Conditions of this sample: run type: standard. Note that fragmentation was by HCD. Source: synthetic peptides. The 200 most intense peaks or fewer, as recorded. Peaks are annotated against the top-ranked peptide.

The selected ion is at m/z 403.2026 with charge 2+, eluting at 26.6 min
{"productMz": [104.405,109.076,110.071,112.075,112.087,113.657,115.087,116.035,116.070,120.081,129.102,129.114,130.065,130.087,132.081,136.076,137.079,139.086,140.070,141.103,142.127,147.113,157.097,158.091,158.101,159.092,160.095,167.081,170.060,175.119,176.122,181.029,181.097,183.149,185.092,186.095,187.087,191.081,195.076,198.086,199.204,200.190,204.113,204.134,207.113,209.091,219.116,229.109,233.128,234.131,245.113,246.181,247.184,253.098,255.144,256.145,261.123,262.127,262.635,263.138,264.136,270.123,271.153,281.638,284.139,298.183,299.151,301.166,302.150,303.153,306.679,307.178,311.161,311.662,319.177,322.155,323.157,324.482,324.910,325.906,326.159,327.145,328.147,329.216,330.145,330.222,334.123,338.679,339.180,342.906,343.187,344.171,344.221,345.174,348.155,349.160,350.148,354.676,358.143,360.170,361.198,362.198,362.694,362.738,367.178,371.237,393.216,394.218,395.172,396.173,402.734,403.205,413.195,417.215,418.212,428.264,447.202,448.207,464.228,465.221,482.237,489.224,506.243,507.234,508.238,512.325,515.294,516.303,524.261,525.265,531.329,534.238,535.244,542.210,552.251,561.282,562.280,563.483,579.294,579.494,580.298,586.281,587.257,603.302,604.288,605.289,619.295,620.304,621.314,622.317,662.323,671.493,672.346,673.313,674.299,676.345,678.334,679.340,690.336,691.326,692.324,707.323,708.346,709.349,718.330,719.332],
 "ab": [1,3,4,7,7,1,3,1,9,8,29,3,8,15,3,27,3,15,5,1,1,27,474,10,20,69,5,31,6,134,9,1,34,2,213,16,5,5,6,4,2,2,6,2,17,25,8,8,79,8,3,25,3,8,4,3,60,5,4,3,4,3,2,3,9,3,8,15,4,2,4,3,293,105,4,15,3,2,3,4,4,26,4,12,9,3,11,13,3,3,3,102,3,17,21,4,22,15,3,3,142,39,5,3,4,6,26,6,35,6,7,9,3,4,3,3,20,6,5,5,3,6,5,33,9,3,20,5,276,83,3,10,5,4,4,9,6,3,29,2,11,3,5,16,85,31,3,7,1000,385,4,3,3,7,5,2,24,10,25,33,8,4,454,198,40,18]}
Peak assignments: 175.119 = y1 +R, 361.198 = y2 +W, 524.261 = y3 +Y, 621.314 = y4 +P, 311.161 = y4(2+), 708.346 = y5 +S, 354.676 = y5(2+), 185.092 = b2 +PS, 158.091 = y1-17, 343.187 = y2-18, 344.171 = y2-17, 507.234 = y3-17, 603.302 = y4-18, 604.288 = y4-17, 690.336 = y5-18, 691.326 = y5-17, 167.081 = b2-18, 264.136 = b3-18, 157.097 = a2, 403.205 = precursor(2+), 233.128 = internal PY-28, 261.123 = internal PY, 322.155 = internal YW-28, 330.145 = internal SPY-18, 348.155 = internal SPY, 350.148 = internal YW, 447.202 = internal PYW, 534.238 = internal SPYW, 112.087 = Imm-R-17, 129.114 = Imm-R, 136.076 = Imm-Y, 159.092 = Imm-W, 137.079 = Imm-Y iso1, 158.101 = a2 iso1, 160.095 = Imm-W iso1, 176.122 = y1 iso1, 186.095 = b2 iso1, 234.131 = internal PY-28 iso1, 262.127 = internal PY iso1, 311.662 = y4(2+) iso1, 323.157 = internal YW-28 iso1, 345.174 = y2-17 iso1, 349.160 = internal SPY iso1, 362.198 = y2 iso1, 448.207 = internal PYW iso1, 508.238 = y3-17 iso1, 525.265 = y3 iso1, 535.244 = internal SPYW iso1, 605.289 = y4-17 iso1, 622.317 = y4 iso1, 692.324 = y5-17 iso1, 709.349 = y5 iso1
Proposed sequence: PSPYWR (0.99)
Modified residues: none
Chemical formula: C39H52N10O9
Observed mass: 804.391 Da